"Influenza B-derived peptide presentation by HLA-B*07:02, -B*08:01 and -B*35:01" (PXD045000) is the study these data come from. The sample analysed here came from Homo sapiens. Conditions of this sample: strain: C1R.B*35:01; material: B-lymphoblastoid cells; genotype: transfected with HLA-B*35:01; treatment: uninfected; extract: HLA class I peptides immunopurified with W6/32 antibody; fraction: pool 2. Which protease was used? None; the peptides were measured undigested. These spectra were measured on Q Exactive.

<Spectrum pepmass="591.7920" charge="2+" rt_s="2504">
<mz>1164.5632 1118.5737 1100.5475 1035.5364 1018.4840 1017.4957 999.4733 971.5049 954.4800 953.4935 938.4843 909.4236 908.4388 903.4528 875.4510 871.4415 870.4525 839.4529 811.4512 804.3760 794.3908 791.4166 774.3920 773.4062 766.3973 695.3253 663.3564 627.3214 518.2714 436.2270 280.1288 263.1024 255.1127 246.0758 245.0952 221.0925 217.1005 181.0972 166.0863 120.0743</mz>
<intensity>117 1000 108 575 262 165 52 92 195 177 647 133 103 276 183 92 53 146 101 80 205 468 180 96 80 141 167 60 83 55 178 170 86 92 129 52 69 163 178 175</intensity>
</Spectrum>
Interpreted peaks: 166.09 y1 | 280.13 y2 | 663.36 y6 | 791.42 y7 | 938.48 y8 | 1035.54 y9 | 518.27 y9 2+ | 245.10 b2 | 804.38 b7 | 903.45 b8 | 1017.50 b9 | 263.10 y2-NH3 | 774.39 y7-NH3 | 181.10 b2-CH4SO | 839.45 b8-CH4SO | 953.49 b9-CH4SO | 999.47 b9-H2O | 217.10 a2 | 875.45 a8
Candidate peptides: {"M[+15.9949]PFQRAGVNF": "99%"}
Modifications: oxidation on M1; Chemical formula: C53H79N15O14S; Intensity explained: 55%; Cleavages seen: 7 of 9; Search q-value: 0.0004; Species: Homo sapiens